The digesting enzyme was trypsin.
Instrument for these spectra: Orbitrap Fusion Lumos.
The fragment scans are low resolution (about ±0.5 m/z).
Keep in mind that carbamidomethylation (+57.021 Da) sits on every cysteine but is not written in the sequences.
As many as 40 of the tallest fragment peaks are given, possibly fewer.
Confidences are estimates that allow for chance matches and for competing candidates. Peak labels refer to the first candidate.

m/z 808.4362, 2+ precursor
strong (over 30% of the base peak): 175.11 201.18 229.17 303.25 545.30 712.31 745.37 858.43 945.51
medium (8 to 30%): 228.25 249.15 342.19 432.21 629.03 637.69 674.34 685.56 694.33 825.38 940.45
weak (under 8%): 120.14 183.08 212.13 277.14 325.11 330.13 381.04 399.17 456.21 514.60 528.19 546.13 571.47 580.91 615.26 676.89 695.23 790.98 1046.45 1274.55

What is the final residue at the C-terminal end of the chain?
Arginine (R).

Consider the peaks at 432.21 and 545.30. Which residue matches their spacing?
Delta = 113.09; match: leucine or isoleucine (L/I) (residue mass 113.08).

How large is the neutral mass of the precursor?
1614.858 Da. Working: subtract the proton mass 1.00728 from the m/z, then multiply by 2.

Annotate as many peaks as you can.
175.11 is y1, 303.25 is y2, 432.21 is y3, 545.30 is y4, 674.34 is y5, 745.37 is y6, 858.43 is y7, 945.51 is y8, 1046.45 is y9, 580.91 is y10++, 1274.55 is y11, 637.69 is y11++, 694.33 is y12++, 229.17 is b2, 342.19 is b3, 456.21 is b4, 528.19 is y4-NH3, 629.03 is y11-H2O++, 685.56 is y12-H2O++, 212.13 is b2-NH3, 325.11 is b3-NH3, 201.18 is a2, 546.13 is y4 M+1

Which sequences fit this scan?
DIINNTSLAELEKR, secure

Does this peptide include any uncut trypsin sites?
It contains 1, located after K13.